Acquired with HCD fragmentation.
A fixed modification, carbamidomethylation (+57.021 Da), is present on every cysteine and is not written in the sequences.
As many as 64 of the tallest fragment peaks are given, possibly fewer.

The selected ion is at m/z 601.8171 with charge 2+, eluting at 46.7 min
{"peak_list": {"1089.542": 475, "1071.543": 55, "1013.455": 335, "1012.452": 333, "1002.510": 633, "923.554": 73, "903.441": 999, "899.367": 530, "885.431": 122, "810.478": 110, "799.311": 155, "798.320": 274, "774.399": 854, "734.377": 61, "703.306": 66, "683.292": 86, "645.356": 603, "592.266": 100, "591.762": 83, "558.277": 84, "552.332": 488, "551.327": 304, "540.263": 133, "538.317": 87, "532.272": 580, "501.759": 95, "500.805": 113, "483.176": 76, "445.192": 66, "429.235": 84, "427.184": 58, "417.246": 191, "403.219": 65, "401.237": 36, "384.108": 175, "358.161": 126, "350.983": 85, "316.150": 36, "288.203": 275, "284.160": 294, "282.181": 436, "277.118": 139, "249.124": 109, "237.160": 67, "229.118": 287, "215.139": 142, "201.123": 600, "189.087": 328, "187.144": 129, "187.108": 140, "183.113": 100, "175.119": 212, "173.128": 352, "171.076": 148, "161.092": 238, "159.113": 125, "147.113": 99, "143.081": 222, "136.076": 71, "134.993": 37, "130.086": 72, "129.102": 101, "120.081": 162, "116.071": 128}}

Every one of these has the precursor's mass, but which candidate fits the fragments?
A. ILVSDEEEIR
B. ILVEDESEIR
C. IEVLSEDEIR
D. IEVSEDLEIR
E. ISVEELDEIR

Best fit: E
b and y ions matched to peaks: 4 for A, 4 for B, 5 for C, 8 for D and 13 for E.

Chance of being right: 0.99
Matched peaks:
903.441  y7
774.399  y6
1002.510  y8
645.356  y5
201.123  b2
532.272  y4
1089.542  y9
282.181  b3-H2O
173.128  a2
229.118  internal-VE
288.203  y2
175.119  y1
417.246  y3
187.108  internal-SV
540.263  b5-H2O
358.161  internal-VEE
159.113  internal-SV-CO
885.431  y7-H2O
183.113  b2-H2O
501.759  y8 2+
429.235  b4
558.277  b5
445.192  internal-SVEE
401.237  a4
316.150  internal-SVE